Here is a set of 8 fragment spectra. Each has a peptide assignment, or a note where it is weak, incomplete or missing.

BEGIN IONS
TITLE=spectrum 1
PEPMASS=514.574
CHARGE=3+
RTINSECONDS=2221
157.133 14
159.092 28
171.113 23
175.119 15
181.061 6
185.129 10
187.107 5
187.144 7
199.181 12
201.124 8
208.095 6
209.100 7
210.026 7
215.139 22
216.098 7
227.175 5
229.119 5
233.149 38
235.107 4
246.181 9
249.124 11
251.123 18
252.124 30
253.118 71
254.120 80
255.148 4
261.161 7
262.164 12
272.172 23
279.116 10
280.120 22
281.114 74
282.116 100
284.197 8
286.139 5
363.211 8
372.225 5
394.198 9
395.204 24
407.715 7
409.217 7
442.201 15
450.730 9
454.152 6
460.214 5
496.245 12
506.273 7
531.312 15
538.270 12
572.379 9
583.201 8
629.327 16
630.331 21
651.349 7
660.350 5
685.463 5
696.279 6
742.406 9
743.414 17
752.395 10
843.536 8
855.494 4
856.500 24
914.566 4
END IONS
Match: SQDVELWEGEVVK with an aluminium ion in place of three protons (+23.958 Da) (unlocalised) (0.40); alternatively something else (0.60)
Neutral mass: 1540.700 Da
Ion assignments: 159.092 imm. W | 216.098 b2 | 246.181 y2 | 454.152 b4 | 531.312 y5 | 583.201 b5 | 660.350 y6 | 696.279 b6

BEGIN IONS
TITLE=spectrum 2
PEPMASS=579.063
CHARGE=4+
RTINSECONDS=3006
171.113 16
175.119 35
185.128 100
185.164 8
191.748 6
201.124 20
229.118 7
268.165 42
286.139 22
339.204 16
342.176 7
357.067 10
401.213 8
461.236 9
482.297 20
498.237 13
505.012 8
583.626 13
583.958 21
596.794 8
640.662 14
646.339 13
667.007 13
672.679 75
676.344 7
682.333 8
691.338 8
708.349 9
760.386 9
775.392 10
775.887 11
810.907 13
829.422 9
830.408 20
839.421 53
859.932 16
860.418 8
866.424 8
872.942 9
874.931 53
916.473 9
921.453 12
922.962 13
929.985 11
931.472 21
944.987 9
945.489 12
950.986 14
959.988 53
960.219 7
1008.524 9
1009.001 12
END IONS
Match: unknown
Neutral mass: 2312.223 Da

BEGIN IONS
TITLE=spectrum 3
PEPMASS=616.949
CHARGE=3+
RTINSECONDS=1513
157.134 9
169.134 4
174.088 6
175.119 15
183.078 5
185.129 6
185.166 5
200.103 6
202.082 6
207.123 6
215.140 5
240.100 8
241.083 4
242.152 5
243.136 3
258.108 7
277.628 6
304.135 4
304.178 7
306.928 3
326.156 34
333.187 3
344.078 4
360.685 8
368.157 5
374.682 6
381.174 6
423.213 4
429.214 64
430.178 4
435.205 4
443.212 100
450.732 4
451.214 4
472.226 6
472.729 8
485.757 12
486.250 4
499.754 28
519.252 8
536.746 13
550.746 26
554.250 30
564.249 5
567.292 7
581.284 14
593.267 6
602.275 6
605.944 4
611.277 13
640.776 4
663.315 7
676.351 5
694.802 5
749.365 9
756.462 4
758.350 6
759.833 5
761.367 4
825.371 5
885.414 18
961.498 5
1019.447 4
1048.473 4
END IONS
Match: AQLQQHNLEMVGEGTR plus a calcium ion in place of two protons (+37.947 Da), site not determined (0.40); alternatively something else (0.60)
Neutral mass: 1847.825 Da
Ion assignments: 175.119 y1 | 183.078 b2-NH3 | 200.103 b2 | 333.187 y3 | 519.252 y5 | 550.746 b9++ | 593.267 y15+++ | 611.277 precursor-NH3+++ | 640.776 y11++ | 749.365 y7 | 759.833 y13-H2O++ | 825.371 y14++

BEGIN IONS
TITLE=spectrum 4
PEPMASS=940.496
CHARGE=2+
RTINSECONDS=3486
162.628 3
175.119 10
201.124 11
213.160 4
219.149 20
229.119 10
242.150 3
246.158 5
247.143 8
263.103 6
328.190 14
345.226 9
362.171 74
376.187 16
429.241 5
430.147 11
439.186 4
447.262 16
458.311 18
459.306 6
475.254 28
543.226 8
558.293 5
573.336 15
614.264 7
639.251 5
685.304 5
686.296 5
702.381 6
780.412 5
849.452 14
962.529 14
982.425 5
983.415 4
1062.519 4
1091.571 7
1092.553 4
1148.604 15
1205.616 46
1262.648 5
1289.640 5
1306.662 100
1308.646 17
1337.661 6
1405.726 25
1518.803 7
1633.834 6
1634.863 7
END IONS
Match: VFDLVTGGELFEDIVAR (0.99)
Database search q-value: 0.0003
Neutral mass: 1878.977 Da
Ion assignments: 175.119 y1 | 201.124 int. VT | 213.160 int. LV | 219.149 a2 | 229.119 int. DL | 246.158 y2 | 247.143 b2 | 263.103 int. FD | 345.226 y3 | 362.171 b3 | 376.187 int. FDL | 447.262 a4 | 458.311 y4 | 475.254 b4 | 573.336 y5 | 702.381 y6 | 849.452 y7 | 962.529 y8 | 1091.571 y9 | 1148.604 y10 | 1205.616 y11 | 1289.640 b12-H2O | 1306.662 y12 | 1405.726 y13 | 1518.803 y14 | 1633.834 y15 | 1634.863 b15

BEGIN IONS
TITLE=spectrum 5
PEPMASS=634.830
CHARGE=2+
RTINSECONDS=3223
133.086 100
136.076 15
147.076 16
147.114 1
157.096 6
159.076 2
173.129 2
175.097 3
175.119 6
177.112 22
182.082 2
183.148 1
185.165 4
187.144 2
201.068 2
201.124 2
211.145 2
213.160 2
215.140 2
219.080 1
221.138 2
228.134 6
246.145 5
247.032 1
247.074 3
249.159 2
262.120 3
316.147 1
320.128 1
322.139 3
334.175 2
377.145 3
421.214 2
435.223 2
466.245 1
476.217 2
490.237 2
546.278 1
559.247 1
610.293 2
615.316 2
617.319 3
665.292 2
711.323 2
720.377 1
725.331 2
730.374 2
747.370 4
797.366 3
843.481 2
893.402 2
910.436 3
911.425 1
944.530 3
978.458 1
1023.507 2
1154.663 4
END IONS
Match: INFDVTGYIVGA (0.99)
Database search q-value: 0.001
Neutral mass: 1267.645 Da
Ion assignments: 136.076 imm. Y | 147.076 y2 | 228.134 b2 | 246.145 y3 | 490.237 b4 | 747.370 b7 | 893.402 b8-NH3 | 910.436 b8 | 1023.507 b9

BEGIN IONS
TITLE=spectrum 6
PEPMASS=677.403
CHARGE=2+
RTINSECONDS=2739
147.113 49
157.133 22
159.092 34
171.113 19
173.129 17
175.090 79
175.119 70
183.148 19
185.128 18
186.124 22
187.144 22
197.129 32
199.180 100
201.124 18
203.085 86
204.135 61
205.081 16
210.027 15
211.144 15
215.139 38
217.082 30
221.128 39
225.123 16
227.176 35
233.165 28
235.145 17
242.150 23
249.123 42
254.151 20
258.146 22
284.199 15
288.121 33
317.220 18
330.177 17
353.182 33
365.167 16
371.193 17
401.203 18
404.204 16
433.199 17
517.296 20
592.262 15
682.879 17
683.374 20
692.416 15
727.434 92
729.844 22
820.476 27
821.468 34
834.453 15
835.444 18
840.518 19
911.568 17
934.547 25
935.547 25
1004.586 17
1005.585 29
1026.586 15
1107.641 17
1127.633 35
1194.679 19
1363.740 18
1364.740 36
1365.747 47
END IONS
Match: LLTDALPLLEQK (0.99)
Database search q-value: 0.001
Neutral mass: 1352.791 Da
Ion assignments: 147.113 y1 | 199.180 a2 | 227.176 b2 | 258.146 y2-NH3 | 288.121 int. TDA | 353.182 int. LEQ-H2O | 371.193 int. LEQ | 401.203 int. LTDA | 517.296 y4 | 727.434 y6 | 840.518 y7 | 911.568 y8 | 1026.586 y9 | 1127.633 y10

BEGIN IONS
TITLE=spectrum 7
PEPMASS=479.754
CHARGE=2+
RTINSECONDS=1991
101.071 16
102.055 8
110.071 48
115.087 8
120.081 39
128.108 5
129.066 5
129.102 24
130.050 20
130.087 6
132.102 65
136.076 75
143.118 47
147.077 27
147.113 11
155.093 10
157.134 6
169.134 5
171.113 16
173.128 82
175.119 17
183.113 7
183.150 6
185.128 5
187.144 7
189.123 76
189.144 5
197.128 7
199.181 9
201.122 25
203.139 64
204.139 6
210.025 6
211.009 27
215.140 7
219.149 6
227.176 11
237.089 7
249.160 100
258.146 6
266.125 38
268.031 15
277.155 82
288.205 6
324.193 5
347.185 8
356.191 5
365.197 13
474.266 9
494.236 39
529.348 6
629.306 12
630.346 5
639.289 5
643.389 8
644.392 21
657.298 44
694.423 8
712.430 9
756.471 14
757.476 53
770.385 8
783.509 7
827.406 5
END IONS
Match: HQVEYLGL (0.99)
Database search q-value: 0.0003
Neutral mass: 957.493 Da
Ion assignments: 101.071 imm. Q | 102.055 imm. E | 110.071 imm. H | 132.102 y1 | 136.076 imm. Y | 171.113 y2-H2O | 189.123 y2 | 266.125 b2 | 347.185 b3-H2O | 365.197 b3 | 494.236 b4 | 629.306 a5 | 639.289 b5-H2O | 657.298 b5 | 770.385 b6 | 827.406 b7

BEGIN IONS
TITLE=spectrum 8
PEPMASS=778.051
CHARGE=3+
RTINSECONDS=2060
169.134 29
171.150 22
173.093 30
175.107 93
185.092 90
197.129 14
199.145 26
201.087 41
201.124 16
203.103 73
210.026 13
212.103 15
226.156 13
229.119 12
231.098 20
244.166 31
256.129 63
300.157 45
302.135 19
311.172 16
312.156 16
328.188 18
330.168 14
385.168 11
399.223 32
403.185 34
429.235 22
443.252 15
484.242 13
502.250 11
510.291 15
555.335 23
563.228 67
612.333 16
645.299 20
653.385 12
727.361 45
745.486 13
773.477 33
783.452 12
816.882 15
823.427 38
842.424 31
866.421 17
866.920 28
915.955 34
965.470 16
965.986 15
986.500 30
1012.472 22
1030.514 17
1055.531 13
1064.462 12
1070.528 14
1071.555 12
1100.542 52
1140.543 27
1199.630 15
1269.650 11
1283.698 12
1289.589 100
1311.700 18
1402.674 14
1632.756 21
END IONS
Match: no peptide assigned
Neutral mass: 2331.131 Da

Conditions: Sample origin: Homo sapiens. Sample conditions: strain: HEK293T; material: cells; genotype: overexpression of GFP-USF2; treatment: GFP-Trap pull-down (bait GFP-USF2); extract: GFP-Trap eluate. The peptides result from digestion with trypsin. For these measurements the instrument was Orbitrap Exploris 240 and fragmentation was done by HCD.